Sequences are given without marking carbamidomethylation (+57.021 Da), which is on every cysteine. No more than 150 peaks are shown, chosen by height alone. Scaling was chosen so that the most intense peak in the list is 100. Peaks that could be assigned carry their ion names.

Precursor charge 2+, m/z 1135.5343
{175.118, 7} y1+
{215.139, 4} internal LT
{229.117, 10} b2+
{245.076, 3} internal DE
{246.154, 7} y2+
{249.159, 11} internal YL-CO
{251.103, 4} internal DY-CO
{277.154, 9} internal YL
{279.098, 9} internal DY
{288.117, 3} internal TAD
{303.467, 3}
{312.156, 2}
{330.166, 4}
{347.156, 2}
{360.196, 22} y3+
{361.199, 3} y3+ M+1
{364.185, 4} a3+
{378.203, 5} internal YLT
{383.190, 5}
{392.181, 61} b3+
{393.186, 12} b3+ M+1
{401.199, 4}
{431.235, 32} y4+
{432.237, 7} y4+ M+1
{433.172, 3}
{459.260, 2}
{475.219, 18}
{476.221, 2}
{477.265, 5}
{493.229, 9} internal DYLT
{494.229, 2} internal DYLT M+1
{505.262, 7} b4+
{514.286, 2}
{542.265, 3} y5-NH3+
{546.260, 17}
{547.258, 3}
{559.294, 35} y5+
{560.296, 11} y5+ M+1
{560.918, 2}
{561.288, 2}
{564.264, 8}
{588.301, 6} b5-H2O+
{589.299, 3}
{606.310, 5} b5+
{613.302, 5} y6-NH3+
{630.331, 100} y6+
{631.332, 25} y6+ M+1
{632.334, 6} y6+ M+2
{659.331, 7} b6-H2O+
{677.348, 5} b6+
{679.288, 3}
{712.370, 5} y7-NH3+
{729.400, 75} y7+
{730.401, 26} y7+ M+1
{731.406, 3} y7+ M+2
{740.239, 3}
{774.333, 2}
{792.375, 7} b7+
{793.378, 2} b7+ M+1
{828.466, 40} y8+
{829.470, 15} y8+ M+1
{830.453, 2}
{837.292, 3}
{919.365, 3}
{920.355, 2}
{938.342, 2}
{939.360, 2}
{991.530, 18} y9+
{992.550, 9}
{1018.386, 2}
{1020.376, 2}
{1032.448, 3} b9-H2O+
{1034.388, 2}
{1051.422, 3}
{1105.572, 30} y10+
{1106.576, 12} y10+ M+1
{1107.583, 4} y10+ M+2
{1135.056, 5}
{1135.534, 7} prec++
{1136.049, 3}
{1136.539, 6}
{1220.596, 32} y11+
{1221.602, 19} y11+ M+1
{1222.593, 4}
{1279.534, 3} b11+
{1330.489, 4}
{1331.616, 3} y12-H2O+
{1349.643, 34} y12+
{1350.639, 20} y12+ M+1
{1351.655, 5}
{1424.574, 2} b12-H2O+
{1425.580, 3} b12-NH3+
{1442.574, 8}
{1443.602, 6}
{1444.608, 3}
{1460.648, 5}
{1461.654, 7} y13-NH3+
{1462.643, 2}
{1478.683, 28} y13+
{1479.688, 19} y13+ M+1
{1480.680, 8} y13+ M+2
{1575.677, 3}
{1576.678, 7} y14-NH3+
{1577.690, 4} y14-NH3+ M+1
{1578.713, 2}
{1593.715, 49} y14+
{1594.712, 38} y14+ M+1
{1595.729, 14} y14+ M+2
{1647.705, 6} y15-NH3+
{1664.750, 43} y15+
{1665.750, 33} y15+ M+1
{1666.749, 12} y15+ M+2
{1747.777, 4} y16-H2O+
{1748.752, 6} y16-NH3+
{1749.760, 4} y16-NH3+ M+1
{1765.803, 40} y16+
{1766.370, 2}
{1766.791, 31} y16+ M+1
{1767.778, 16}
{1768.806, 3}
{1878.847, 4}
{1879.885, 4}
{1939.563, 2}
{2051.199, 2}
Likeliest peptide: IDYLTADEEDNYVVAQANAR
Estimated confidence: near certain
Formula: C97H148N26O37 | Calculated mass: 2269.0499 Da | Matched intensity: 84% | Measured neutral mass: 2269.054 Da

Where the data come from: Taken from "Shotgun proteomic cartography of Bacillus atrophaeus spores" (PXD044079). Organism: Bacillus atrophaeus ATCC 9372. Experimental condition: strain: ATCC 9372; material: spores; extract: SDS-PAGE single band, trypsin digest. Digestion was done with trypsin. Instrument used: Q Exactive HF.